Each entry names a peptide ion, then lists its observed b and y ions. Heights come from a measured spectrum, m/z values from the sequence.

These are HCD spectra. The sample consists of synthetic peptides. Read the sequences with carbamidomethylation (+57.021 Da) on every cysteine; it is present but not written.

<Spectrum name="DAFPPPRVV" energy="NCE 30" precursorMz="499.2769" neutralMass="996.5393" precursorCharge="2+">
<mzs>118.0863 187.0713 217.1547 235.6579 284.1843 332.7107 334.1397 373.2558 406.2449 431.1925 470.3085 567.3613 664.4141 811.4825</mzs>
<intensities>6 86 2 2 110 999 52 3 44 6 65 270 687 18</intensities>
<ann>"y1" "b2" "y2" "y4++" "y5++" "y6++" "b3" "y3" "y7++" "b4" "y4" "y5" "y6" "y7"</ann>
</Spectrum>

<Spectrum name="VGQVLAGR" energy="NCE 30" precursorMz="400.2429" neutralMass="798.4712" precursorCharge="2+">
<mzs>157.0972 175.1190 208.6344 232.1404 285.1557 303.1775 322.1979 384.2242 416.2616 515.3300 643.3886 700.4100</mzs>
<intensities>190 249 68 154 515 466 17 49 999 913 262 906</intensities>
<ann>"b2" "y1" "y4++" "y2" "b3" "y3" "y6++" "b4" "y4" "y5" "y6" "y7"</ann>
</Spectrum>

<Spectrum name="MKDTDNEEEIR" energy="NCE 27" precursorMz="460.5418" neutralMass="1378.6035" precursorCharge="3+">
<mzs>175.1190 260.1427 288.2030 296.1258 353.1472 375.1697 417.2456 417.6685 476.2173 482.1898 546.2882 591.2443 624.7888 675.3308 705.2872 789.3737 834.3298 904.4007 963.3724 1005.4484 1120.4753</mzs>
<intensities>310 58 523 36 42 41 765 75 64 10 999 246 254 270 152 58 81 14 16 10 12</intensities>
<ann>"y1" "b2" "y2" "b5++" "b6++" "b3" "y3" "b7++" "b4" "b8++" "y4" "b5" "y10++" "y5" "b6" "y6" "b7" "y7" "b8" "y8" "y9"</ann>
</Spectrum>

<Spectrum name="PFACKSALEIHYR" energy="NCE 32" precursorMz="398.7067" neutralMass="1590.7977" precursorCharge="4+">
<mzs>175.1190 238.1242 245.1284 294.6663 316.1656 338.1823 359.1876 415.7296 426.2204 449.8994 451.2481 475.2412 494.7642 498.9222 558.8116 588.3253 604.2912 638.8270 674.3455 717.3679 830.4519 901.4890 988.5211 1116.6160</mzs>
<intensities>290 636 365 281 286 757 68 261 136 94 69 999 93 21 113 657 22 115 33 701 305 167 354 32</intensities>
<ann>"y1" "y3++" "b2" "y4++" "b3" "y2" "y5++" "y6++" "y10+++" "y11+++" "y7++" "y3" "y8++" "y12+++" "y9++" "y4" "b5" "y10++" "y11++" "y5" "y6" "y7" "y8" "y9"</ann>
</Spectrum>

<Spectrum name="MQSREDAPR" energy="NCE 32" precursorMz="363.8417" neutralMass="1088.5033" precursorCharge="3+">
<mzs>175.1190 272.1717 343.2088 415.7094 458.2358 479.7387 587.2784</mzs>
<intensities>999 315 558 656 244 447 121</intensities>
<ann>"y1" "y2" "y3" "y7++" "y4" "y8++" "y5"</ann>
</Spectrum>

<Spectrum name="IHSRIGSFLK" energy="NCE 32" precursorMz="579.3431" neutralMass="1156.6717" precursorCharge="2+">
<mzs>147.1128 251.1503 260.1969 338.1823 376.2141 407.2653 449.7483 454.2716 494.2834 494.2973 506.2903 522.8011 607.3674 664.4028 751.4210 820.5040 898.4894 907.5359 1011.5734 1044.5948</mzs>
<intensities>994 419 568 27 97 28 473 71 73 73 220 999 30 66 69 35 658 635 373 79</intensities>
<ann>"y1" "b2" "y2" "b3" "b7++" "y3" "b8++" "y8++" "b4" "y4" "b9++" "y9++" "b5" "y6" "b7" "y7" "b8" "y8" "b9" "y9"</ann>
</Spectrum>

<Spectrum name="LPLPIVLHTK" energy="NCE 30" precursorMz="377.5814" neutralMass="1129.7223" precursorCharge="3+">
<mzs>147.1128 193.1133 211.1441 248.1605 249.6554 324.2282 385.2194 404.2580 421.2809 498.3035 597.3719 710.4559 807.5087</mzs>
<intensities>117 47 726 165 60 145 322 999 178 275 500 246 571</intensities>
<ann>"y1" "y3++" "b2" "y2" "y4++" "b3" "y3" "y7++" "b4" "y4" "y5" "y6" "y7"</ann>
</Spectrum>

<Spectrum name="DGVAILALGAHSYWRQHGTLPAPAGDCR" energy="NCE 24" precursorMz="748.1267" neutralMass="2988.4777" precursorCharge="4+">
<mzs>173.0557 175.1190 272.1241 335.1496 338.1476 343.1612 422.1925 456.2453 478.7346 507.1980 569.3293 578.2351 640.3665 675.2879 678.6816 703.6659 716.3763 727.3449 746.3521 748.7273 753.4505 772.4063 784.0468 807.7258 828.4363 843.3777 845.4205 847.4434 861.4181 883.1152 906.7943 938.4843 939.8170 942.9498 956.4619 966.9950 986.4658 1017.5189 1054.9952 1074.0609 1114.5310 1119.0245 1158.1058 1251.5898</mzs>
<intensities>68 12 430 174 430 369 202 159 30 67 70 66 54 427 35 17 84 21 200 213 21 104 123 370 16 284 739 51 22 401 999 98 34 10 20 9 21 42 22 172 17 35 140 10</intensities>
<ann>"b2" "y1" "b3" "y2" "y6++" "b4" "y8++" "b5" "y9++" "y4" "b6" "y5" "b7" "y6" "b19+++" "y18+++" "b20+++" "y19+++" "y20+++" "b21+++" "b8" "b22+++" "y21+++" "y22+++" "b24+++" "y8" "y23+++" "b25+++" "y15++" "y24+++" "y25+++" "b17++" "y26+++" "y16++" "y9" "b18++" "y17++" "b19++" "y18++" "b20++" "y11" "y20++" "b22++" "y12"</ann>
</Spectrum>

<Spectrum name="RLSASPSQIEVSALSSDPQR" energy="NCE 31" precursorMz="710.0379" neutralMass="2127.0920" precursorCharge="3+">
<mzs>175.1190 258.1505 350.1928 400.2303 414.2221 428.2616 470.7642 515.2936 535.2855 584.8196 602.2892 628.3357 689.3213 699.3784 802.4053 827.4370 873.4424 940.5211 960.4745 1059.5430 1069.5636 1168.6321 1188.5854 1255.6641 1301.6696 1326.7012</mzs>
<intensities>124 23 27 999 108 46 217 274 378 79 263 79 659 92 431 689 273 245 434 187 375 57 110 37 35 65</intensities>
<ann>"y1" "b5++" "b7++" "y3" "b8++" "b4" "b9++" "b5" "b10++" "b11++" "y5" "b12++" "y6" "b7" "y7" "b8" "y8" "b9" "y9" "y10" "b10" "b11" "y11" "b12" "y12" "b13"</ann>
</Spectrum>

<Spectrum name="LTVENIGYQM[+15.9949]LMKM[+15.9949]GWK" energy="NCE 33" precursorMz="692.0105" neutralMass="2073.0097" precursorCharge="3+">
<mzs>147.1128 215.1390 390.2136 537.2490 557.2930 665.3439 702.8273 759.3693 796.3844 816.3907 880.9120 930.4463 980.9701 1056.5039 1404.6472</mzs>
<intensities>619 999 244 83 328 95 555 483 113 436 643 408 109 112 215</intensities>
<ann>"y1" "b2" "y3" "y4" "b5" "y5" "y11++" "y12++" "y6" "y13++" "y14++" "y15++" "y16++" "y8" "y11"</ann>
</Spectrum>

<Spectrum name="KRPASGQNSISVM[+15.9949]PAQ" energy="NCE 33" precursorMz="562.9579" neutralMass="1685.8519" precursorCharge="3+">
<mzs>147.0764 218.1135 285.2033 299.1770 315.1663 363.2063 420.2278 453.2932 462.2017 463.7438 520.2858 563.8018 613.3360 648.3021 686.8537 725.4053 770.8987 839.4482 926.4802 1039.5643 1225.6648</mzs>
<intensities>999 110 48 12 376 29 62 22 19 130 181 603 855 16 830 43 72 27 34 39 19</intensities>
<ann>"y1" "y2" "b2" "b6++" "y3" "b7++" "b8++" "b4" "y4" "b9++" "b10++" "b11++" "b12++" "y6" "b13++" "b7" "b15++" "b8" "b9" "b10" "b12"</ann>
</Spectrum>

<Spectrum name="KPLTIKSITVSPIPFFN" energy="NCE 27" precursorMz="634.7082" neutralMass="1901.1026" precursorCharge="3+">
<mzs>133.0608 226.1550 280.1292 339.2391 427.1976 524.2504 541.3526 553.3708 584.8687 633.3950 689.9371 738.4634 811.9976 885.5319 1081.6980 1168.7300 1378.8668</mzs>
<intensities>495 22 408 25 21 390 14 51 93 237 999 115 596 177 35 25 30</intensities>
<ann>"y1" "b2" "y2" "b3" "y3" "y4" "b10++" "b5" "b11++" "b12++" "b13++" "b14++" "b15++" "b16++" "b10" "b11" "b13"</ann>
</Spectrum>